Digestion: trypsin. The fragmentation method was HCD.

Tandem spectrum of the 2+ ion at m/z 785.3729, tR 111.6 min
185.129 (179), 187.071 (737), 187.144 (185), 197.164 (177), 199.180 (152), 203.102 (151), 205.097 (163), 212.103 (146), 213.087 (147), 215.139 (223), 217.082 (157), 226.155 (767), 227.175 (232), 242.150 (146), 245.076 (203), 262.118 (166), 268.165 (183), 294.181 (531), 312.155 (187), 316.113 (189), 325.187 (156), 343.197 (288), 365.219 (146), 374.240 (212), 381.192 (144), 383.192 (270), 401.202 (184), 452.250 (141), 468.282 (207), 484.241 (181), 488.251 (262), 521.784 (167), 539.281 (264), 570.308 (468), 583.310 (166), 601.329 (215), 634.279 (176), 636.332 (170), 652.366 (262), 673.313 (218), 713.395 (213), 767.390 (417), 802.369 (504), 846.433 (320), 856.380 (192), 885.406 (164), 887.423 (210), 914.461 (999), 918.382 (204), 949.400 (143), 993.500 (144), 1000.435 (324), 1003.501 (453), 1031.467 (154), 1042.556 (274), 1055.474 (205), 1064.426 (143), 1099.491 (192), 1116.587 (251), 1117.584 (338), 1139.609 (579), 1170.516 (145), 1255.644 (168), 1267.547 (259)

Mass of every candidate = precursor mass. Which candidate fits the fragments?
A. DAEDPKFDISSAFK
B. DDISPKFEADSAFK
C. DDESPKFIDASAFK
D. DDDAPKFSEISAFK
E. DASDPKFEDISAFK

Candidate A. Matching the b and y ions to the spectrum gives 15 for A, 3 for B, 3 for C, 3 for D and 4 for E.

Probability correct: 0.99
Marked peaks:
187.071: b2
294.181: y2
316.113: b3
365.219: y3
452.250: y4
488.251: int DPKF
521.784: y9(2+)
539.281: y5
570.308: y10(2+)
601.329: int PKFDI
652.366: y6
767.390: y7
914.461: y8
918.382: b8
1031.467: b9
1042.556: y9
1139.609: y10